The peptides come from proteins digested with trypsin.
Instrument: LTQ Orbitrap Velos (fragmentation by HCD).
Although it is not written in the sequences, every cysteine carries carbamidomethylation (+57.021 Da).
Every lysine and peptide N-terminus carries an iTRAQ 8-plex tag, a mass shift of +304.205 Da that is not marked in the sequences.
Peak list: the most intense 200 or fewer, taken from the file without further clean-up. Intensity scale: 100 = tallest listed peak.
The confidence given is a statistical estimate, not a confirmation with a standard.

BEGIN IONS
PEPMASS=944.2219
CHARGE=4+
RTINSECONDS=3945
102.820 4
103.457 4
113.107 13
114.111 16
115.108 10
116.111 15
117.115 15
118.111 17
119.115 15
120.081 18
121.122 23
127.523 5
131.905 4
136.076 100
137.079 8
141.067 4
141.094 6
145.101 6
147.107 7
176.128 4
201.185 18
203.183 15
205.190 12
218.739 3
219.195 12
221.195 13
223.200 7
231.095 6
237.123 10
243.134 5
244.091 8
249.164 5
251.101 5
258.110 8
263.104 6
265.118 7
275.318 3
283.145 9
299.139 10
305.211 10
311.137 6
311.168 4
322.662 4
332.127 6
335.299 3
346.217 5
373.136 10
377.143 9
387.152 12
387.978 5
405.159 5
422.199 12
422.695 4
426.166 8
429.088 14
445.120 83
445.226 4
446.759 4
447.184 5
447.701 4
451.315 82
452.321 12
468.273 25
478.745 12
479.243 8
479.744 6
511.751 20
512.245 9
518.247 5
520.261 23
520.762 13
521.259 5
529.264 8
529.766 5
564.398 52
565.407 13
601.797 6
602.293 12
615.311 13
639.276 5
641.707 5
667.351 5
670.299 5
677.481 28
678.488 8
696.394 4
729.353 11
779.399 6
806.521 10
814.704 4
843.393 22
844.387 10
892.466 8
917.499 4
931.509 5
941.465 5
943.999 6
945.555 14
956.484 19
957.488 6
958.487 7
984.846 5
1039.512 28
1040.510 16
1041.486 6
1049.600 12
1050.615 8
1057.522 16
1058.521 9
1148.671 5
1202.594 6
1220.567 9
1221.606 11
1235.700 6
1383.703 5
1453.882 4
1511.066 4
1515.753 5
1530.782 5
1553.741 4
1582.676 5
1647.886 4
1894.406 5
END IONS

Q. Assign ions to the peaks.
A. tag reporter at 113.107, tag reporter at 114.111, tag reporter at 115.108, tag reporter at 116.111, tag reporter at 117.115, tag reporter at 118.111, tag reporter at 119.115, tag reporter at 121.122, imm Y at 136.076, imm Y 13C at 137.079, TE internal at 231.095, TY-CO internal at 237.123, EI internal at 243.134, DQ internal at 244.091, YS internal at 251.101, QE internal at 258.110, FD internal at 263.104, TY internal at 265.118, YF-CO internal at 283.145, tag ion at 305.211, YF internal at 311.137, DQE internal at 373.136, FDN internal at 377.143, SSTE internal at 405.159, YFD internal at 426.166, y1 at 451.315, y1 13C at 452.321, b1 at 468.273, y2 at 564.398, y2 13C at 565.407, b2 at 615.311, y3 at 677.481, y3 13C at 678.488, b3 at 729.353, b4-CH4SO at 779.399, y4 at 806.521, b4 at 843.393, b4 13C at 844.387, b5-CH4SO at 892.466, b5 at 956.484, b5 13C at 957.488, y14^2 at 958.487, b6-H2O at 1039.512, b6-H2O 13C at 1040.510, y6 at 1049.600, y6 13C at 1050.615, b6 at 1057.522, b6 13C at 1058.521, y7 at 1148.671, b7-H2O at 1202.594, b7 at 1220.567, y8 at 1235.700

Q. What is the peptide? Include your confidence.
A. YM(+15.99)NNITYYFDNVSSTEIYSVDQELLK
Conf.: 99%